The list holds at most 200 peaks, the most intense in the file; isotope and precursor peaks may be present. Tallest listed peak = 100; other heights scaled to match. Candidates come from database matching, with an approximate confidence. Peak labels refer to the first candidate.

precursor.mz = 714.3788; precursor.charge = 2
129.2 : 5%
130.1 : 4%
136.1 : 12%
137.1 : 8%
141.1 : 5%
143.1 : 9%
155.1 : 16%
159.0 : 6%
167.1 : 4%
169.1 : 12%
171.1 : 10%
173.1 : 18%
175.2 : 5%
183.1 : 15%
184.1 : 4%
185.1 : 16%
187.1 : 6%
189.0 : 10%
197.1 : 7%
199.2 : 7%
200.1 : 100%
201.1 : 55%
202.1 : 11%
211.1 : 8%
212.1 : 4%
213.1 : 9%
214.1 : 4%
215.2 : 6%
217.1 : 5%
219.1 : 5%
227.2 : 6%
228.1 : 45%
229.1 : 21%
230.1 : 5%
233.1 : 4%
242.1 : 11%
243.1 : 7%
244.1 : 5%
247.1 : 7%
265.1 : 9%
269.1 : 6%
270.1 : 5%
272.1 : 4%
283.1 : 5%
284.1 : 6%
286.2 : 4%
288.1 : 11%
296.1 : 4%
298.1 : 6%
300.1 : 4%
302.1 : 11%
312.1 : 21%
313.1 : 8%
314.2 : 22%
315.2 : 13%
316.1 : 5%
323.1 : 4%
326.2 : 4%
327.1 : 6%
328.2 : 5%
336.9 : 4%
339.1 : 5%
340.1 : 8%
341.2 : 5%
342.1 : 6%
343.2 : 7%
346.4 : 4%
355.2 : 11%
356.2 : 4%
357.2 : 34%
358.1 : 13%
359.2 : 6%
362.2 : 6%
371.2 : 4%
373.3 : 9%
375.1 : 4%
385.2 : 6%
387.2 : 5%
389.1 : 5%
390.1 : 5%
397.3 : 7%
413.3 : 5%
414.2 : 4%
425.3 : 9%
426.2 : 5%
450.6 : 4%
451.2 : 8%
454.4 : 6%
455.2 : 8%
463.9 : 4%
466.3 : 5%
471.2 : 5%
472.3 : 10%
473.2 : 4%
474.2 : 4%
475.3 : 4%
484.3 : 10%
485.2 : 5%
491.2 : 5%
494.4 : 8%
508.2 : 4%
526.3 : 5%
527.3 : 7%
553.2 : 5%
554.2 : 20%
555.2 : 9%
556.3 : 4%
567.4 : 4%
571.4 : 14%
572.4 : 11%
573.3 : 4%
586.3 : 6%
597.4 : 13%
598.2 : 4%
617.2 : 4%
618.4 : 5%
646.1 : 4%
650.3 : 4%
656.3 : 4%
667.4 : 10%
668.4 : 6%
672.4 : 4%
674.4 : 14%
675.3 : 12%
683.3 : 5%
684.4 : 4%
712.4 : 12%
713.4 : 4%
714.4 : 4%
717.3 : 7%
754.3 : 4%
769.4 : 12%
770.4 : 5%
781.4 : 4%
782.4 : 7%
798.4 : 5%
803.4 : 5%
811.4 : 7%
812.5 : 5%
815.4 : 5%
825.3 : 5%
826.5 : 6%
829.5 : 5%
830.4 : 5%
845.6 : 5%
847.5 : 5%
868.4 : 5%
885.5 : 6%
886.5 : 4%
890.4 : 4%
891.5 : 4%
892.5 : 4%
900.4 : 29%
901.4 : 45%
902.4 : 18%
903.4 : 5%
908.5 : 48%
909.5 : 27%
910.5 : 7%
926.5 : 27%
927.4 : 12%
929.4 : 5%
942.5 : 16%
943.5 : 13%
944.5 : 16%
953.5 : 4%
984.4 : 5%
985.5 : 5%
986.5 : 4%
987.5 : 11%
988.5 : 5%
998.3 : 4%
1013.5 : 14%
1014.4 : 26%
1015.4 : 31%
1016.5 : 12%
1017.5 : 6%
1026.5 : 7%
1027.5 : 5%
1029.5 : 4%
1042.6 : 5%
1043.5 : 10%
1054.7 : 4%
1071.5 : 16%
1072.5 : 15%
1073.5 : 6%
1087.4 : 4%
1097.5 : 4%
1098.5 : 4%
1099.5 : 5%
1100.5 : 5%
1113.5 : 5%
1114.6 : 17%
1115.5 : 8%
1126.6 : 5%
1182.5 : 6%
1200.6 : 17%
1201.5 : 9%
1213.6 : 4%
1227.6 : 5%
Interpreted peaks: 155.1: y1 | 242.1: y2 | 355.2: y3 | 484.3: y4 | 597.4: y5 | 811.4: y7 | 908.5: y8 | 1071.5: y9 | 1200.6: y10 | 228.1: b2 | 357.2: b3 | 617.2: b5 | 944.5: b8 | 466.3: y4-H2O | 890.4: y8-H2O | 211.1: b2-NH3 | 339.1: b3-H2O | 340.1: b3-NH3 | 926.5: b8-H2O | 200.1: a2 | 136.1: immonium Y | 598.2: y5 isotope | 909.5: y8 isotope | 1201.5: y10 isotope
Proposed sequence: NIEYPVDLEISK[Label:13C(6)15N(2)], probability 0.99
Mods: a heavy SILAC label on K12; Molecular formula: C58[13C]6H102N12[15N]2O22; Calculated monoisotopic mass: 1426.7435 Da; Share of listed intensity explained: 25%; Bond coverage: 9 of 11; Species: Homo sapiens; Residues the ladder does not order: N1-I2, V6-D7

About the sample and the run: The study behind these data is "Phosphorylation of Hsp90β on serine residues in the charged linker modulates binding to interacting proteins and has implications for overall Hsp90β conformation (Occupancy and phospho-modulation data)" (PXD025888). Sample source (organism): Homo sapiens. Instrument = Orbitrap Fusion. MS2 resolution: low (0.5 m/z tolerance).